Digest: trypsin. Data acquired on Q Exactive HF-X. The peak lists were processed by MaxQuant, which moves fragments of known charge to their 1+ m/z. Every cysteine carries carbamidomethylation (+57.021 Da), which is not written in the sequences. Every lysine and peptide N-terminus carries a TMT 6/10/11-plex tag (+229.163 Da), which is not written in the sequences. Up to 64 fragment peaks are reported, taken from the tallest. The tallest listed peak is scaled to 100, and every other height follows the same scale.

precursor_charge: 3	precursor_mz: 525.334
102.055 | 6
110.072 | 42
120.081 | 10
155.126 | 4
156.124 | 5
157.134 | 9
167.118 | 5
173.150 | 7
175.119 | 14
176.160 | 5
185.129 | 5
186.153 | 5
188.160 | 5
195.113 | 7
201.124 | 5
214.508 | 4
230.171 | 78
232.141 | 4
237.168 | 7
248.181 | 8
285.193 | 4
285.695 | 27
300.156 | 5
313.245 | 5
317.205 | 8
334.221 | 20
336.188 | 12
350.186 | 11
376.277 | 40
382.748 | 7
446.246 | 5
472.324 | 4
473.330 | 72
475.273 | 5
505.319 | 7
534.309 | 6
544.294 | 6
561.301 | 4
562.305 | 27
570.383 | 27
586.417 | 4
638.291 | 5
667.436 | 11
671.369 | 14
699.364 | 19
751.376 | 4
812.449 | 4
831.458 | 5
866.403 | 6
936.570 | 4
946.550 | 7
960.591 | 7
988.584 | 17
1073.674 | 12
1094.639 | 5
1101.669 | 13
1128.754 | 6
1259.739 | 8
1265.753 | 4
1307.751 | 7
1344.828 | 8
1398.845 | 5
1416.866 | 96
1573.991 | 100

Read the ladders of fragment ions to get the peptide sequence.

From precursor m/z 525.334 and charge 3+, the neutral mass comes to 1572.980 Da.

y ions: C-terminus first, starting mass water plus a proton (19.018):
y1 376.277: +357.259 = K(+229.16)
y2 473.330: +97.053 = P
y3 586.417: +113.087 = L/I
y(n) 1128.754: +542.337 = an unassigned stretch
Delta mass, final y ion to intact peptide (MH+): 445.23 = possibly D + T, or E + S, after taking off the terminal +229.16 (order not shown)

b series (read from the N-terminus; start 1.007, a proton):
b1 317.205: +316.198 = S with the terminal +229.16
b2 446.246: +129.041 = E
b(n) 988.584: +542.338 = an unassigned stretch
b(n) 1101.669: +113.085 = L/I
What remains between the final b ion and the whole peptide (MH+, less water)? 454.31 = possibly K(+229.16) + P (order not shown)

From these steps alone: SE[gap 542.338]LPK. L is written for L/I.

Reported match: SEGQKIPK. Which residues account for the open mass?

The gap of 542.338 is GQK[+229.1629], calculated 542.338.
Calculated mass 1572.981 Da; observed 1572.980 Da.

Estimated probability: 98%
Fragment assignments:
- 102.055: immonium E
- 230.171: tag ion
- 237.168: y2++
- 317.205: b1
- 376.277: y1
- 446.246: b2
- 473.330: y2
- 475.273: a3
- 586.417: y3
- 960.591: a5
- 988.584: b5
- 1073.674: a6
- 1101.669: b6
- 1128.754: y6
- 1573.991: p